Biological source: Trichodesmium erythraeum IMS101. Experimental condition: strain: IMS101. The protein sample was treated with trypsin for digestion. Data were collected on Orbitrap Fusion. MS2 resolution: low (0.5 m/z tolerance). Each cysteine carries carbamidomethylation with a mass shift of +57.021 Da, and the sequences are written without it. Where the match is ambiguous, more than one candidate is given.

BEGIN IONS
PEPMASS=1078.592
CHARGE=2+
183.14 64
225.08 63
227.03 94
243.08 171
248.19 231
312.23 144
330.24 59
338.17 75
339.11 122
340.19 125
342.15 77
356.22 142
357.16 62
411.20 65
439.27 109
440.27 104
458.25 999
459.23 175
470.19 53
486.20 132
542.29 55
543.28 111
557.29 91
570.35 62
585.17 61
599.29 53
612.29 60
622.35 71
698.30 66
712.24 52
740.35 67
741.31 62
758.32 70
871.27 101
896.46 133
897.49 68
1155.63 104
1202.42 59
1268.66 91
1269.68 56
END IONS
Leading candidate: QNLFGSQLLGAMPELVPITK - very likely
Mods: none
Formula: C98H162N24O28S
Theoretical neutral mass: 2155.1711 Da
Bonds covered: 8 of 19
Protein: Putative sensor protein (Tery_4298, Q10WT1)
Order not fixed by the main ion series: Q1-N2, F4-L8, G10-M12, P13-L15, P17-I18, T19-K20
Assignments: 225.08 (b2-H2O+); 243.08 (b2+); 248.19 (y2+); 338.17 (b3-H2O+); 339.11 (b3-NH3+); 356.22 (b3+); 458.25 (y4+); 459.23 (y4+ isotope); 486.20 (b4-NH3+); 542.29 (b5-H2O+); 543.28 (b5-NH3+); 557.29 (y5+); 758.32 (b7-NH3+); 871.27 (b8-NH3+); 896.46 (y8+); 897.49 (y8+ isotope); 1155.63 (y11+); 1268.66 (y12+); 1269.68 (y12+ isotope)